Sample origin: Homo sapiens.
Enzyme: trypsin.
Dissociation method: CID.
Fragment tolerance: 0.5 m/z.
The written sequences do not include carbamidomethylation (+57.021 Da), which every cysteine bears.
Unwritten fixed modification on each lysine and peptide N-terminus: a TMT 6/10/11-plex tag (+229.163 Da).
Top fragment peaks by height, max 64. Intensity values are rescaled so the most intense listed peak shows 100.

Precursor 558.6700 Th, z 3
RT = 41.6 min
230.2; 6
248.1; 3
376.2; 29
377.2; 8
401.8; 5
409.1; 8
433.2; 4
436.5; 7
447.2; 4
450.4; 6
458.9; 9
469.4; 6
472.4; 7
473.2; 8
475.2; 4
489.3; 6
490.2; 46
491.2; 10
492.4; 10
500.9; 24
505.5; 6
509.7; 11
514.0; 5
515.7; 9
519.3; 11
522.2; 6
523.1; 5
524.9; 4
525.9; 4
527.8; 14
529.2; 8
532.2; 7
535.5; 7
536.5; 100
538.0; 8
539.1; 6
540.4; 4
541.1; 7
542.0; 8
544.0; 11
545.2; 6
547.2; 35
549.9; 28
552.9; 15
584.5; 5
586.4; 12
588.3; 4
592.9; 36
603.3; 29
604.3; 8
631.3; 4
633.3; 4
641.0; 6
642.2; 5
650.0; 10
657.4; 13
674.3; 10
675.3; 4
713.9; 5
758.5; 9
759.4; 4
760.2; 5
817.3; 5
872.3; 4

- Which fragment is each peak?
  y1 +K 376.2
y2 +N 490.2
y3 +L 603.3
y4 +A 674.3
y5^2 +Q 401.8
y6^2 +N 458.9
y7^2 +T 509.7
b4 657.4
b5 +T 758.5
b8^2 +NQA 536.5
b9^2 +L 592.9
b10^2 +N 650.0
y2-17 473.2
y3-17 586.4
precursor-18^3 552.9
y1 13C 377.2
y2 13C 491.2
y3 13C 604.3
y4 13C 675.3
b5 13C 759.4

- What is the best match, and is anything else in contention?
  SLNLTNQALNK
Chance of being right: 0.99

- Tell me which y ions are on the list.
  y1, y2, y3, y4, y5, y6 and y7.

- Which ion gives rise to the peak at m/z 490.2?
  Ion y2 is the peak at m/z 490.2: the last 2 residues (NK), charge 1+.